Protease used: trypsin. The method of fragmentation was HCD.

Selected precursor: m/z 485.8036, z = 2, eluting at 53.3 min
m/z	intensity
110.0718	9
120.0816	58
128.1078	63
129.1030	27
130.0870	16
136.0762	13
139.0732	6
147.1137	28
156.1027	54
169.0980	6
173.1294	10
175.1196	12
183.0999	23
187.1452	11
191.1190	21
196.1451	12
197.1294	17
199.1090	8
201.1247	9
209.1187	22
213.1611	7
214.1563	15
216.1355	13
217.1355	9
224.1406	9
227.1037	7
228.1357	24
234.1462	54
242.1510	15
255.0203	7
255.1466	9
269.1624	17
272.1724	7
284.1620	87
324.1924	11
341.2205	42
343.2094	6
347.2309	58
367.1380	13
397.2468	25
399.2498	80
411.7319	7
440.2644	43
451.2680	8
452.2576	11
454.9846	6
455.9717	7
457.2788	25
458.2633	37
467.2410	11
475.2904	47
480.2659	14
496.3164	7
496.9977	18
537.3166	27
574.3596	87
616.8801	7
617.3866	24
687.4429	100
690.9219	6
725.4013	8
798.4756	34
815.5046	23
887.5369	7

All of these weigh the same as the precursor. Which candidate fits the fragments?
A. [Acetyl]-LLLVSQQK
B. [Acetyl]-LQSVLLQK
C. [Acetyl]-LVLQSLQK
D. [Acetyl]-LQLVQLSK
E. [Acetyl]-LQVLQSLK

The answer is [Acetyl]-LQLVQLSK, option D. Matched b and y ions: 3 for A, 5 for B, 5 for C, 11 for D and 8 for E.

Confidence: 0.99
Ions assigned: 687.44 -> y(6), 574.36 -> y(5), 284.16 -> b(2), 399.25 -> y(7)-H2O 2+, 128.11 -> a(1), 347.23 -> y(3), 156.10 -> b(1), 234.15 -> y(2), 475.29 -> y(4), 341.22 -> internal QLV, 458.26 -> y(4)-NH3, 798.48 -> y(7)-NH3, 147.11 -> y(1), 129.10 -> y(1)-H2O, 397.25 -> b(3), 457.28 -> y(4)-H2O, 228.14 -> internal VQ, 815.50 -> y(7), 130.09 -> y(1)-NH3, 242.15 -> internal QL, 214.16 -> internal QL-CO, 216.14 -> y(2)-H2O, 173.13 -> internal LS-CO, 201.12 -> internal LS, 213.16 -> internal LV, 496.32 -> b(4)